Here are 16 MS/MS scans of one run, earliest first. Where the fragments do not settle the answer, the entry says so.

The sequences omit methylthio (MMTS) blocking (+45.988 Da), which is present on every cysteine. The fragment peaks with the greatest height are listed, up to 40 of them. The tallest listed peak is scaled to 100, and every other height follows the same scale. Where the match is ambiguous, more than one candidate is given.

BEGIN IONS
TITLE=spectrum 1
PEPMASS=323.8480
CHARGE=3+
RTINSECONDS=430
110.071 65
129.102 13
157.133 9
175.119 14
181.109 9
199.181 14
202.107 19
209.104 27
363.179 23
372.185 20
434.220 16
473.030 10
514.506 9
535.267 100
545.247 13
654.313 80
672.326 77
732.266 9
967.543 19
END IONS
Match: ILAHTQMR (probable, 95%)
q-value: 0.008
Observed mass: 968.522 Da
Ions assigned:
110.071 → immonium H
175.119 → y1
181.109 → int. AH-CO
199.181 → a2
209.104 → int. AH
363.179 → y6-H2O++
372.185 → y6++
434.220 → y3
535.267 → y4
654.313 → y5-H2O
672.326 → y5

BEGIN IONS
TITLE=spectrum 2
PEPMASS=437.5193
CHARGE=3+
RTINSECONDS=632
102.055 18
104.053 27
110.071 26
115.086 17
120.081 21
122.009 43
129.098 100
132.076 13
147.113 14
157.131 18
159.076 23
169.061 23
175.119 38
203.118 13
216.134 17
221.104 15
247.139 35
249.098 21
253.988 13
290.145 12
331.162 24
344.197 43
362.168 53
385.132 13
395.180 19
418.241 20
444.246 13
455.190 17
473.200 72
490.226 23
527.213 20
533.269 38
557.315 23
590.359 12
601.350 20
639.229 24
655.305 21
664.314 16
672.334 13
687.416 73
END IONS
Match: no reliable match
Observed mass: 1309.536 Da

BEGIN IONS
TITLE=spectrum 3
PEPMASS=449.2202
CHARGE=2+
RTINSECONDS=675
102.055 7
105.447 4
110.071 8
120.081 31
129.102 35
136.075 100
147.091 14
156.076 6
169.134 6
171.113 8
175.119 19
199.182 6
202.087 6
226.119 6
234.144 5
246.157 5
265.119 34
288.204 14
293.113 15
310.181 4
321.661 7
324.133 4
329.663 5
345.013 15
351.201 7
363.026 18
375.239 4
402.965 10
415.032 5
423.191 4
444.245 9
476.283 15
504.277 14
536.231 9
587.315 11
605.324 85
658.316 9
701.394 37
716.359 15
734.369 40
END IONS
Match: YETSEIR (probable, 90%)
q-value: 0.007
Observed mass: 896.426 Da
Ions assigned:
102.055 → immonium E
136.075 → immonium Y
175.119 → y1
265.119 → a2
288.204 → y2
293.113 → b2
504.277 → y4
587.315 → y5-H2O
605.324 → y5
716.359 → y6-H2O
734.369 → y6

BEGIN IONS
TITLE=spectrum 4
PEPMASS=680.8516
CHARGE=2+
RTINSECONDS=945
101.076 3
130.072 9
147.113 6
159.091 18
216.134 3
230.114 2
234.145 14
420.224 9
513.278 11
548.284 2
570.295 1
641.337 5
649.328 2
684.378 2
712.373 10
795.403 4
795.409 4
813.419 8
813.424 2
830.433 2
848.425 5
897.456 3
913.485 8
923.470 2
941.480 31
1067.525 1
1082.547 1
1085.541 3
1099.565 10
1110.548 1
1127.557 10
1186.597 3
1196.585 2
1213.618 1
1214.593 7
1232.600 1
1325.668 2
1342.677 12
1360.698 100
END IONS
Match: RLQDGAATQWSK (probable, 90%)
Observed mass: 1359.689 Da
Ions assigned:
147.113 → y1
159.091 → immonium W
216.134 → y2-H2O
230.114 → int. TQ
234.145 → y2
420.224 → y3
513.278 → b4
548.284 → y4
570.295 → b5
641.337 → b6
649.328 → y5
684.378 → a7
712.373 → b7
795.409 → b8-H2O
813.419 → b8
848.425 → y8
913.485 → a9
923.470 → b9-H2O
941.480 → b9
1099.565 → a10
1127.557 → b10
1186.597 → a11
1196.585 → b11-H2O
1214.593 → b11
1360.698 → parent

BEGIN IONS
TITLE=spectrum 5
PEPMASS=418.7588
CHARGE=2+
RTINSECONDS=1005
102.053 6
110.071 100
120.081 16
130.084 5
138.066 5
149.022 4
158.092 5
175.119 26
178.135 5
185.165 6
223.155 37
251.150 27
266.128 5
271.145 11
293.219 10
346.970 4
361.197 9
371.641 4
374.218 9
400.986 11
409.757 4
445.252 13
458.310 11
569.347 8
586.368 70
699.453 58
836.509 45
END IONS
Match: HLQLAVR (likely, 80%); another sequence or form (unlikely, 20%)
Observed mass: 835.503 Da
Ions assigned:
110.071 → immonium H
158.092 → y1-NH3
175.119 → y1
223.155 → a2
251.150 → b2
361.197 → b3-H2O
409.757 → parent-H2O++
458.310 → y4
569.347 → y5-NH3
586.368 → y5
699.453 → y6
836.509 → parent

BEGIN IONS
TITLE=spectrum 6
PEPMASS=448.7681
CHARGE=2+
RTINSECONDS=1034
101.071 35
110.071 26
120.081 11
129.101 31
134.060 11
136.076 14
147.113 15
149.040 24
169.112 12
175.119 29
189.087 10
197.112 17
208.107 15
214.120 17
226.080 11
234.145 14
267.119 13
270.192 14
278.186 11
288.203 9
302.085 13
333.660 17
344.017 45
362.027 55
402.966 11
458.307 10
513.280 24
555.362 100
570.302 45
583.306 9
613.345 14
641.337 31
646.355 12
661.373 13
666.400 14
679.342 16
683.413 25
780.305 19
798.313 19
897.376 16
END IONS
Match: VNQPAVLR (probable, 90%)
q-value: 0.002
Observed mass: 895.522 Da
Ions assigned:
101.071 → immonium Q
175.119 → y1
214.120 → b2
270.192 → y2-H2O
278.186 → y5++
288.203 → y2
458.307 → y4
555.362 → y5
666.400 → y6-NH3
683.413 → y6

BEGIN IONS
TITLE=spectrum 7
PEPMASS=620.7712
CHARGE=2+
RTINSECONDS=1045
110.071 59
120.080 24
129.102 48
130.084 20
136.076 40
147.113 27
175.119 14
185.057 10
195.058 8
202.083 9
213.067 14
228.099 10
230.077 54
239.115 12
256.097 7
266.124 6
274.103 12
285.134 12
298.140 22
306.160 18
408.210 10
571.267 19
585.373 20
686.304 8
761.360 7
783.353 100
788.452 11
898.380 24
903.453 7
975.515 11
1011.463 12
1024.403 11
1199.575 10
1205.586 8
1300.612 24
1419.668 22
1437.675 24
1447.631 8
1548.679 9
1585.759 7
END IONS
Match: unidentified
Observed mass: 1239.528 Da
A peptide near this m/z would explain some peaks: DGTFHTEYNRPETYK [z=3] - y1 147.113, b3 274.103, y9 1199.575, y10 1300.612, y11 1437.675, b12 1447.631, b13 1548.679

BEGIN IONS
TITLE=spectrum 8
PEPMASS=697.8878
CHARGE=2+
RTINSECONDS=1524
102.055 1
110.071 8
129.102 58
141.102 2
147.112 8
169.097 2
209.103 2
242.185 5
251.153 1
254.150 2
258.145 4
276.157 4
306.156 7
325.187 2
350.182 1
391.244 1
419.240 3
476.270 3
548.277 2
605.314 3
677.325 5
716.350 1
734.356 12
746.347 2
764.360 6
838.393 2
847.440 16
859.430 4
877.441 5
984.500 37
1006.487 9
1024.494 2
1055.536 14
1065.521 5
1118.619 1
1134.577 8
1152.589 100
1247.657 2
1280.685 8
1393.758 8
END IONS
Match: none found
Observed mass: 1393.761 Da

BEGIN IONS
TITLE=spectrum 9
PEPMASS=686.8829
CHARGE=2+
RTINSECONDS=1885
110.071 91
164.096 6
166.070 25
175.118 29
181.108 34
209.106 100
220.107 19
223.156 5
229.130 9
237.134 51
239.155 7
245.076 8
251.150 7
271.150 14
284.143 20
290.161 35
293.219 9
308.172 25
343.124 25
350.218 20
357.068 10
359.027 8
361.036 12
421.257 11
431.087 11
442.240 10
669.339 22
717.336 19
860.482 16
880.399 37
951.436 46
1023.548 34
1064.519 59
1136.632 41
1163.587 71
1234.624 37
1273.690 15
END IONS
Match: VHLYSIQGNTLK (probable, 85%); another sequence or form (unlikely, 15%)
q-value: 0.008
Observed mass: 1371.751 Da
Ions assigned:
110.071 → immonium H
237.134 → b2
350.218 → b3
860.482 → y8
1023.548 → y9
1136.632 → y10
1273.690 → y11

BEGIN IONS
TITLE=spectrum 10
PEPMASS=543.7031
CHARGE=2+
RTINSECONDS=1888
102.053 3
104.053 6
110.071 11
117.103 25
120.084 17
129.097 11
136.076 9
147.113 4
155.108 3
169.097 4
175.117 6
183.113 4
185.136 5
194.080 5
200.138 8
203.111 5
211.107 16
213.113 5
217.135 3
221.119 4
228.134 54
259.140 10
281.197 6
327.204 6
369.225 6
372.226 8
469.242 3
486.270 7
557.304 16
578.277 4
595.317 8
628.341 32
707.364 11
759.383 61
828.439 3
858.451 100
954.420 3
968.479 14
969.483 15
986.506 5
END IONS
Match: no confident match
Observed mass: 1085.392 Da

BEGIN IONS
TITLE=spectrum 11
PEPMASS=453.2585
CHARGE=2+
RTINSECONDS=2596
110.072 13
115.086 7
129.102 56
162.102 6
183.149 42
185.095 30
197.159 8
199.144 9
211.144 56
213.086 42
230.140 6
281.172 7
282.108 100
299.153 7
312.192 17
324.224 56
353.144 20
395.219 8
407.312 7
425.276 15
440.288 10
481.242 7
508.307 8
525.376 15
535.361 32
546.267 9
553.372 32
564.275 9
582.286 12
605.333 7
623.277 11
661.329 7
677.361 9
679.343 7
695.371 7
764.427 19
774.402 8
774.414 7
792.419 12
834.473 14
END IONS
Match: LPLYQGSK (possible, 50%); another sequence or form (possible, 50%)
Observed mass: 904.502 Da
Ions assigned:
129.102 → y1-H2O
183.149 → a2
211.144 → b2
324.224 → b3
564.275 → y5-H2O
582.286 → y5
677.361 → y6-H2O
695.371 → y6
774.414 → y7-H2O
792.419 → y7

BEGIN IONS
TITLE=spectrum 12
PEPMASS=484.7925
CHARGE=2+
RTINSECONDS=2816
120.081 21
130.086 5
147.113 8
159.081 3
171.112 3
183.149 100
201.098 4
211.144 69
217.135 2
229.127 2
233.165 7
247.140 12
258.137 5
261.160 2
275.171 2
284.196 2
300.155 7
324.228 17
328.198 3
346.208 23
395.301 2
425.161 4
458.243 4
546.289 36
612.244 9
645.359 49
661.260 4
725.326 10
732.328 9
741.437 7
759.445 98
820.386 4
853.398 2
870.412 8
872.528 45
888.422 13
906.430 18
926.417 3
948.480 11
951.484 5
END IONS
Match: unknown
Observed mass: 967.570 Da

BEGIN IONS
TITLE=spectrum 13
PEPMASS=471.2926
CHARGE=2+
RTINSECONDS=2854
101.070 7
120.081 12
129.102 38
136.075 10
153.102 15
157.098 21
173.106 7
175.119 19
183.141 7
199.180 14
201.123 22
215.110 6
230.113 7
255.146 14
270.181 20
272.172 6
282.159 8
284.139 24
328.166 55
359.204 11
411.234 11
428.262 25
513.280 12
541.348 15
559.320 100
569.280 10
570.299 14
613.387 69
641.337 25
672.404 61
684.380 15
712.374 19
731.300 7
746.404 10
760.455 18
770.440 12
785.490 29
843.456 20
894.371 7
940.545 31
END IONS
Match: GVISTPVIR (unlikely, 30%); another sequence or form (likely, 70%)
Observed mass: 940.571 Da
Ions assigned:
129.102 → a2
157.098 → b2
175.119 → y1
270.181 → b3
672.404 → y6
785.490 → y7

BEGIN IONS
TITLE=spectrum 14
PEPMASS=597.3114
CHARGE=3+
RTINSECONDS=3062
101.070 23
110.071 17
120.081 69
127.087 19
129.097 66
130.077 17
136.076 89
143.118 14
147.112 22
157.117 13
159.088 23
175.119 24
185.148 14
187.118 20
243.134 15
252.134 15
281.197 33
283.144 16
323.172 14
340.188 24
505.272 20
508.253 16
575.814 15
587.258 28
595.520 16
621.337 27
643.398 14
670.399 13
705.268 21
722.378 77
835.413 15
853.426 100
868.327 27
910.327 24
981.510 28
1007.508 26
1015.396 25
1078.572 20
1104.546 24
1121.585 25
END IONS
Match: unassigned
Observed mass: 1788.912 Da

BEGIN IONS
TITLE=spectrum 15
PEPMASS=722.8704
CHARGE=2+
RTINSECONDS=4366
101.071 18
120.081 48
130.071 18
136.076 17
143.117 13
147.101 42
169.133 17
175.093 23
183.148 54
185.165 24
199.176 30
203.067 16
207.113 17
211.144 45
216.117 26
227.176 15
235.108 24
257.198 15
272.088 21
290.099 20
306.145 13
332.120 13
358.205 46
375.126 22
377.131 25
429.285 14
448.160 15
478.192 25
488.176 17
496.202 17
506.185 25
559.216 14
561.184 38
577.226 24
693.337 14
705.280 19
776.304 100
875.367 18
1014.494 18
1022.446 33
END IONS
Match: unknown
Observed mass: 1443.726 Da

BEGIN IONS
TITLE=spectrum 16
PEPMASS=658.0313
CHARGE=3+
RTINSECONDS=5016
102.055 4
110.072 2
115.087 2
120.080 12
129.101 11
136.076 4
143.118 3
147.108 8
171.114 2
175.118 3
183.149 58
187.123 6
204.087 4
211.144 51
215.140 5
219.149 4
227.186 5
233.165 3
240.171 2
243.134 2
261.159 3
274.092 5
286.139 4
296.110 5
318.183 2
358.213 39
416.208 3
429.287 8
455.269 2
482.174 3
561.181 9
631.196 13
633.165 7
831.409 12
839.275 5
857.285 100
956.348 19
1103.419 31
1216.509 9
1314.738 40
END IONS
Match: unidentified
Observed mass: 1971.072 Da

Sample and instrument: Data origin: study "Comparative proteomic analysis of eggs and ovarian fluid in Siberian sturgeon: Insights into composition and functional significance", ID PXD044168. Biological source: Acipenser baerii. Digestion: trypsin. Instrument of acquisition: Orbitrap Exploris 480.